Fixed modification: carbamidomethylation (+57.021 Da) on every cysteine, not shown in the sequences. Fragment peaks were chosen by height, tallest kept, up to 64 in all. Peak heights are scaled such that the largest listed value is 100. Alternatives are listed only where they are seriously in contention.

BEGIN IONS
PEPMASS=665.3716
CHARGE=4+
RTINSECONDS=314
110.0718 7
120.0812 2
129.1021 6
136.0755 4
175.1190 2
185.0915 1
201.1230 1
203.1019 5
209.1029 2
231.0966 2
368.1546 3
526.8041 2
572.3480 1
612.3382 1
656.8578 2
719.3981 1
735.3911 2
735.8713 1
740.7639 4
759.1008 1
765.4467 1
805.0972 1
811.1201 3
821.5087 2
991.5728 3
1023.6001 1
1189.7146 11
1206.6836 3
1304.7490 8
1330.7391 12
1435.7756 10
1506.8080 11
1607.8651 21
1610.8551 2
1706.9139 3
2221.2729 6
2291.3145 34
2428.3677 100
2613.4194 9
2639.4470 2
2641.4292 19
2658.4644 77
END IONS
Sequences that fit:
#1 TEHAKRKTVTAMDVVYALKRQGR (prob. 99%)
Molecular formula: C114H196N38O33S
Matched intensity: 79%
Bond coverage: 11 of 22
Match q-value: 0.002
Interpreted peaks:
  175.1190 y1
  991.5728 y8
  1189.7146 y10
  1304.7490 y11
  1435.7756 y12
  1506.8080 y13
  1607.8651 y14
  1706.9139 y15
  740.7639 y19+++
  2291.3145 y20
  2428.3677 y21
  231.0966 b2
  368.1546 b3
  612.3382 b11++
  735.3911 b13++
  203.1019 a2
  2658.4644 precursor
  201.1230 int. TV
  209.1029 int. HA
  110.0718 H immonium
  136.0755 Y immonium

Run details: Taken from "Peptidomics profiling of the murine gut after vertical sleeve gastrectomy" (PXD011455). Sample organism: Mus musculus. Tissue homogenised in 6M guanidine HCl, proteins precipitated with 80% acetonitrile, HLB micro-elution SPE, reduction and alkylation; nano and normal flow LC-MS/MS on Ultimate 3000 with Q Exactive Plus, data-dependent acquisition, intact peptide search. The analysis was done without digesting the sample with a protease.